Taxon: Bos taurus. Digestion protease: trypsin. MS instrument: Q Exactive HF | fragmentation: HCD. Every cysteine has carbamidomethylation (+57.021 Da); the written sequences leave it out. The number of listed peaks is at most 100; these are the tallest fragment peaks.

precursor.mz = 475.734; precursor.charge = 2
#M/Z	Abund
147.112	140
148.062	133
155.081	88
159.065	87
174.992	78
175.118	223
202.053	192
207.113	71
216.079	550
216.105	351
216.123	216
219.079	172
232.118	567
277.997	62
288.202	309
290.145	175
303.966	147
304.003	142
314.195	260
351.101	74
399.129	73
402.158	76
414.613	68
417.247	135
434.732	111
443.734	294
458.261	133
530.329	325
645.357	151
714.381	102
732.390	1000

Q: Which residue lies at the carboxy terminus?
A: Arginine (R)

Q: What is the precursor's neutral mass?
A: Neutral mass = 2 × (m/z − 1.00728) = 949.453 Da.

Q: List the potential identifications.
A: AM[+15.9949]SDLELR
Confidence: high

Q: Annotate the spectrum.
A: 155.081 (b2-CH4SO); 175.118 (y1); 219.079 (b2); 288.202 (y2); 417.247 (y3); 443.734 (parent-CH4SO²⁺); 530.329 (y4); 645.357 (y5); 714.381 (y6-H2O); 732.390 (y6)

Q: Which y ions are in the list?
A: y1, y2, y3, y4, y5 and y6.

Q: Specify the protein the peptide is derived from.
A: Vasopressin-neurophysin 2-copeptin (AVP, P01180), residues 32 to 39.

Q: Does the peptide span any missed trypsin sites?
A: No site was missed.